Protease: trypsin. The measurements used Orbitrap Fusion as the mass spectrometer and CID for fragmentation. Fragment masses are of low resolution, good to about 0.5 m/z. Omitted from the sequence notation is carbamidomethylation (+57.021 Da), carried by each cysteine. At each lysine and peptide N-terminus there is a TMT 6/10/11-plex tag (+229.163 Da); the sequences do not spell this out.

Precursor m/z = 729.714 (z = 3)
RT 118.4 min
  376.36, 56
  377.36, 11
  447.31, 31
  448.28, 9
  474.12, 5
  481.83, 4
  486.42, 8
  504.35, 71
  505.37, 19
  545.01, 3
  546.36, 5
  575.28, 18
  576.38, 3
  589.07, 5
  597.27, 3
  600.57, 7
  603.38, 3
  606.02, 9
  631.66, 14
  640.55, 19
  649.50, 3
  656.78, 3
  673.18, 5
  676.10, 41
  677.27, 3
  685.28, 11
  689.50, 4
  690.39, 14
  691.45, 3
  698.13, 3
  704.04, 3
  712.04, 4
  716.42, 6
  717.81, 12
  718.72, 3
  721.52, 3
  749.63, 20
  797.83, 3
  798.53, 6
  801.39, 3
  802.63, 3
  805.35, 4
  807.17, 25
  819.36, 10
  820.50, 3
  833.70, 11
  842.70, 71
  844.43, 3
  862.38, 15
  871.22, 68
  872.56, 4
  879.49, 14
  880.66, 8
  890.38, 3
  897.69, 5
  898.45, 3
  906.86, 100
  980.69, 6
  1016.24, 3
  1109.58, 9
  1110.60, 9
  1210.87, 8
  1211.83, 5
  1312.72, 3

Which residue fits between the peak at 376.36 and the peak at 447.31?
It works out to 70.95, which fits alanine (A) (residue mass 71.04).

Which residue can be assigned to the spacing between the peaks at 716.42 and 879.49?
The distance between the peaks is 163.07, which fits the residue mass of tyrosine (Y), 163.06.

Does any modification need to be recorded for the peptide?
Modifications to report: none.

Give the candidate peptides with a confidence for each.
LMELYTETSAEDAGAK
Posterior probability: 99%
Runners-up: none

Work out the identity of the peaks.
376.36 is y1, 377.36 is y1 iso1, 447.31 is y2, 448.28 is y2 iso1, 486.42 is y3-H2O, 504.35 is y3, 505.37 is y3 iso1, 575.28 is y4, 576.38 is y4 iso1, 603.38 is b3, 606.02 is b8++, 640.55 is b9-H2O++, 649.50 is b9++, 676.10 is b10-H2O++, 685.28 is b10++, 690.39 is y5, 691.45 is y5 iso1, 716.42 is b4, 749.63 is b11++, 801.39 is y6-H2O, 807.17 is b12++, 819.36 is y6, 820.50 is y6 iso1, 833.70 is b13-H2O++, 842.70 is b13++, 871.22 is b14++, 872.56 is y7-H2O, 879.49 is b5, 880.66 is b5 iso1, 906.86 is b15++, 1109.58 is b7

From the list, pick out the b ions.
b3, b4, b5, b7, b8, b9, b10, b11, b12, b13, b14 and b15.